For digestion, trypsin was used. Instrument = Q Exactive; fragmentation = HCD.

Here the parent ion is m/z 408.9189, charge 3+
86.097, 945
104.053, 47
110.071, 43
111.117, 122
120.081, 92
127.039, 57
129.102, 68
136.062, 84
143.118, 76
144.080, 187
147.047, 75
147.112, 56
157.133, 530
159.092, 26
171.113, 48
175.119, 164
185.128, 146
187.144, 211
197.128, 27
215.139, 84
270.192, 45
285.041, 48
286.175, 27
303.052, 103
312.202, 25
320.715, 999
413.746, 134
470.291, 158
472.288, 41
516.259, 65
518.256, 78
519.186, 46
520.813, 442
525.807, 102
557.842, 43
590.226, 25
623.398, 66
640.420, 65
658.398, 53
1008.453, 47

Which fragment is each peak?
y1 +R at 175.119; y5 at 640.420; y5^2 at 320.715; y7^2 +AD at 413.746; y9^2 +TL at 520.813; b2 +AL at 185.128; b3 +T at 286.175; b5 +LA at 470.291; y5-NH3 at 623.398; y5-NH3^2 at 312.202; a2 at 157.133; internal-LT-CO at 187.144; internal-LT-H2O at 197.128; internal-LT at 215.139; internal-IR at 270.192; imm L/I at 86.097

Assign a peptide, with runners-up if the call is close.
ALTLADPIRVR (0.99)